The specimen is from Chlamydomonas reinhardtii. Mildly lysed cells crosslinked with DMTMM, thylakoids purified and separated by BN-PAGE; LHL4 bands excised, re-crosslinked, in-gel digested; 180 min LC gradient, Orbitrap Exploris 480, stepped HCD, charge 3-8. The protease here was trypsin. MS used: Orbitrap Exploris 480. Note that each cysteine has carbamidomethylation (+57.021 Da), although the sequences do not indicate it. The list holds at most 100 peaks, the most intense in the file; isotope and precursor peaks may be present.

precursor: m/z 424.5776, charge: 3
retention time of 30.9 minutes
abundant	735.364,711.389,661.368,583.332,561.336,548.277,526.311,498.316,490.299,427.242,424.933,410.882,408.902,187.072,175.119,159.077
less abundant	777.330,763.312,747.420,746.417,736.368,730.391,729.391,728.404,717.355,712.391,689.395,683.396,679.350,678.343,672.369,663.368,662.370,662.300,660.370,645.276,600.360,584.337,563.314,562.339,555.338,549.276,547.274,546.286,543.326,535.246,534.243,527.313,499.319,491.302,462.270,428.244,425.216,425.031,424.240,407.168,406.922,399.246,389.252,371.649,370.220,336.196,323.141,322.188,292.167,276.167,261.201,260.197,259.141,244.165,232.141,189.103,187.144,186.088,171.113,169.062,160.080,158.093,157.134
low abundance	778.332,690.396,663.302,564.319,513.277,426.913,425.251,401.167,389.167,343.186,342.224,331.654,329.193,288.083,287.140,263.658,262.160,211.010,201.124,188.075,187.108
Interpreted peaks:
ion	m/z
y1	175.12
y2	276.17
y3	389.25
y4	490.30
y5	561.34
y6	689.40
y7	746.42
b4	370.22
b5	427.24
b6	526.31
b6^2	263.66
b7	583.33
b7^2	292.17
b8	711.39
y1-17	158.09
y2-17	259.14
y5-18	543.33
y6-17	672.37
y6-18^2	336.20
y7-18	728.40
y7-17	729.39
a4	342.22
a5	399.25
a6	498.32
a7	555.34
a8	683.40
internal GQ	186.09
b5 13C	428.24
y4 13C	491.30
a6 13C	499.32
b6 13C	527.31
y5 13C	562.34
b7 13C	584.34
y6 13C	690.40
b8 13C	712.39
y7-17 13C	730.39
y7 13C	747.42
Best candidate: RGGVGVGQATLTR
Conf.: confident, 99%
Alternatives: nothing close
PTMs: none
Molecular formula: C52H94N20O17
Theoretical neutral mass: 1270.7106 Da
Backbone bonds with an ion: 9 of 12
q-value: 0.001
Order not fixed by the main ion series: R1-V4